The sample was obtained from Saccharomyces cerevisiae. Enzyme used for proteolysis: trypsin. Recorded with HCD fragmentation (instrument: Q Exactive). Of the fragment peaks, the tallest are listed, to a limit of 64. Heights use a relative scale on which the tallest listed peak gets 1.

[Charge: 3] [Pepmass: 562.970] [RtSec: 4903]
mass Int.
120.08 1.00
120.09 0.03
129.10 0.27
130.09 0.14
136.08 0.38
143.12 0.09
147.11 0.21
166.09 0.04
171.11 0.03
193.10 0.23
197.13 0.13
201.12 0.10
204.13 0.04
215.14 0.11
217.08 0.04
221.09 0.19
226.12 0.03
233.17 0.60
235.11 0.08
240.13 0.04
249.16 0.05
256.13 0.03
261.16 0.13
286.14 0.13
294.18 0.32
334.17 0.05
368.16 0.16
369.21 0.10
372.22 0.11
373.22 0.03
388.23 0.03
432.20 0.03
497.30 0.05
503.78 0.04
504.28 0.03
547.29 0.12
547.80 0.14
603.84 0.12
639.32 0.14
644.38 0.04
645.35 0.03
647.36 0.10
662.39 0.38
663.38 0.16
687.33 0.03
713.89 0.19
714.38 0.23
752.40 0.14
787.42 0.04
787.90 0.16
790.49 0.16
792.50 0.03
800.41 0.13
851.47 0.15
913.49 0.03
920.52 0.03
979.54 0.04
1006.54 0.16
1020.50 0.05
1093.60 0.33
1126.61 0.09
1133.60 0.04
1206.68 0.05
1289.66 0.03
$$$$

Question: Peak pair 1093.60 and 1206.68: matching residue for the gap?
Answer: The gap equals 113.08 and corresponds to leucine or isoleucine (L/I), which has a residue mass of 113.08.

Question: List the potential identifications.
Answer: LFGYLSSEKPSAIFK [90%]

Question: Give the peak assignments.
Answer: 120.08 -> F immonium; 233.17 -> a2; 136.08 -> Y immonium; 662.39 -> y6; 1093.60 -> y10; 294.18 -> y2; 129.10 -> y1-H2O; 193.10 -> int. GY-CO; 147.11 -> y1; 713.89 -> y13^2+; 221.09 -> int. GY; 790.49 -> y7; 1006.54 -> y9; 130.09 -> y1-NH3; 261.16 -> b2; 547.29 -> y10^2+; 603.84 -> y11^2+; 201.12 -> int. LS; 369.21 -> int. PSAI; 334.17 -> int. GYL; 1206.68 -> y11; 503.78 -> y9^2+; 644.38 -> y6-H2O; 787.42 -> y14^2+; 204.13 -> y3^2+; 217.08 -> int. SE; 256.13 -> int. PSA